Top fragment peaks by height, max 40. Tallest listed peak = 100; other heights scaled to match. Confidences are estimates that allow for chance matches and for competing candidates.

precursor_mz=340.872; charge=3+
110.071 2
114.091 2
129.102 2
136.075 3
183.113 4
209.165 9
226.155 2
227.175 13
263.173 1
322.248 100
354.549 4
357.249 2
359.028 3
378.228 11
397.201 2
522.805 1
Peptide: KMHVPAPKL (prob. 0.90)
Formula: C47H81N13O10S
Backbone bonds with an ion: 3 of 8
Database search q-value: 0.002
Taxon: Homo sapiens
Precursor neutral mass: 1019.594 Da
Annotation: imm(H) = 110.07, y1-H2O+ = 114.09, y5++ = 263.17, y3+ = 357.25, b3+ = 397.20

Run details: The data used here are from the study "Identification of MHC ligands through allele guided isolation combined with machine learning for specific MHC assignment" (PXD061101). Biological source: Homo sapiens. The peptides were not produced by a protease digestion step. Measured on Q Exactive (HCD).